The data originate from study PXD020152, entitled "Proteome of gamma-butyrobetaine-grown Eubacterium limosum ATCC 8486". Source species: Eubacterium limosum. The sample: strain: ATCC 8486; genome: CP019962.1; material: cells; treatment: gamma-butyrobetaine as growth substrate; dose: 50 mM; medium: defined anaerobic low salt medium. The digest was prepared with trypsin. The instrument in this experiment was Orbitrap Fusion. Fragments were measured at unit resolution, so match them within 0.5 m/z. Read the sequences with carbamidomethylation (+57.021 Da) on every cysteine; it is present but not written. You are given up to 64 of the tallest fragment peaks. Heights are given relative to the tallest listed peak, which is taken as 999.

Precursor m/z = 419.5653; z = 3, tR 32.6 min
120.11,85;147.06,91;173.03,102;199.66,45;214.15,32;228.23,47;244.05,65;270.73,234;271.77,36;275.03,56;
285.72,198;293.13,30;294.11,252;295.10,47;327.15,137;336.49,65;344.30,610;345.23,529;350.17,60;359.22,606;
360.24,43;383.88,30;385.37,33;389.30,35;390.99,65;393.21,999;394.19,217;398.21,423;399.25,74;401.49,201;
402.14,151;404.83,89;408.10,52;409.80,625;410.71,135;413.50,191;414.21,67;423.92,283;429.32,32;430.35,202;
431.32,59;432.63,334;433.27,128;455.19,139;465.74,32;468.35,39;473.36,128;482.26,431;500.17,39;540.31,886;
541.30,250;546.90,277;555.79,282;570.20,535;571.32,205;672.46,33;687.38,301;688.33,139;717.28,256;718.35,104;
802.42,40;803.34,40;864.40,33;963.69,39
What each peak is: y(1) (147.06), y(2) (294.11), y(3) (393.21), y(4) (540.31), y(4)++ (270.73), y(5) (687.38), y(5)++ (344.30), y(6) (802.42), y(6)++ (401.49), y(7)++ (430.35), y(8)++ (465.74), b(2) (214.15), b(3) (327.15), b(4) (398.21), b(4)++ (199.66), b(5) (455.19), b(5)++ (228.23), b(6) (570.20), b(6)++ (285.72), b(7) (717.28), b(7)++ (359.22), b(8) (864.40), b(8)++ (432.63), b(9)++ (482.26), b(10)++ (555.79), b(7)-H2O++ (350.17), b(8)-H2O++ (423.92), b(9)-H2O++ (473.36), b(10)-H2O++ (546.90), precursor-H2O+++ (413.50), imm(F) (120.11), y(3) 13C (394.19), b(4) 13C (399.25), y(4) 13C (541.30), b(6) 13C (571.32), y(5) 13C (688.33), b(7) 13C (718.35)
Rank 1: RGIAGDFFVFK
Match confidence: almost certain
PTMs: none
Molecular formula: C61H89N15O14
Matched intensity: 78%
Observed mass: 1255.674 Da
Stretches of unproven order: R1-G2